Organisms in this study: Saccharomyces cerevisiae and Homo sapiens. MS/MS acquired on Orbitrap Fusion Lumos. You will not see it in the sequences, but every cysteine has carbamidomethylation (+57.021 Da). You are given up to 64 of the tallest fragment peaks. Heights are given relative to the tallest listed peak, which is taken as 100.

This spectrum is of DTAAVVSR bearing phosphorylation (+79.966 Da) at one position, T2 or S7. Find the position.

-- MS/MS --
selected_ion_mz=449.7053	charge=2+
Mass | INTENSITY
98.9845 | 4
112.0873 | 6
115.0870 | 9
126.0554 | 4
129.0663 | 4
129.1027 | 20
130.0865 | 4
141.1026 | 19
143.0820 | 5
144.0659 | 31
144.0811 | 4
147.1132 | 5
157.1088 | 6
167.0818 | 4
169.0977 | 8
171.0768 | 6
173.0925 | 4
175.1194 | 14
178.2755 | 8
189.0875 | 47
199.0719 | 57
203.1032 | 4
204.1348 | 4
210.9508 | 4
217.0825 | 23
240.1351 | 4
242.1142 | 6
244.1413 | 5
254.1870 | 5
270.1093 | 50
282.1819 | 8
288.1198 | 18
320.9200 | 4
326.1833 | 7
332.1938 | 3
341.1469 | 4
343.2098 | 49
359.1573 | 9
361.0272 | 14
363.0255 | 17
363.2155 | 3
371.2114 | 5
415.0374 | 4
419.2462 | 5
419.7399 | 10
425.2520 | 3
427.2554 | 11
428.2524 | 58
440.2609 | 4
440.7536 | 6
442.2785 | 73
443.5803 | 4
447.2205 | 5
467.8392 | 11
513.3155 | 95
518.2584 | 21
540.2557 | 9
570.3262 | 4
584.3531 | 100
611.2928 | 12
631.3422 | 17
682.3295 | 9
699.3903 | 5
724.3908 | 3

S7 fits b2 at 217.0825, b3 at 288.1198 and y5 at 611.2928; the alternative, T2, fails to. S7 is the modified position, so the peptide reads DTAAVVS[+79.9663]R.

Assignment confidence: 0.99
Fragment annotation: 175.1194: y1, 540.2557: y4, 611.2928: y5, 682.3295: y6, 217.0825: b2, 288.1198: b3, 359.1573: b4, 157.1088: y1-H2O, 244.1413: y2-H3PO4, 343.2098: y3-H3PO4, 442.2785: y4-H3PO4, 513.3155: y5-H3PO4, 584.3531: y6-H3PO4, 199.0719: b2-H2O, 270.1093: b3-H2O, 341.1469: b4-H2O, 189.0875: a2, 115.0870: int. AA-CO, 143.0820: int. AA, 173.0925: int. TA, 112.0873: immonium R-NH3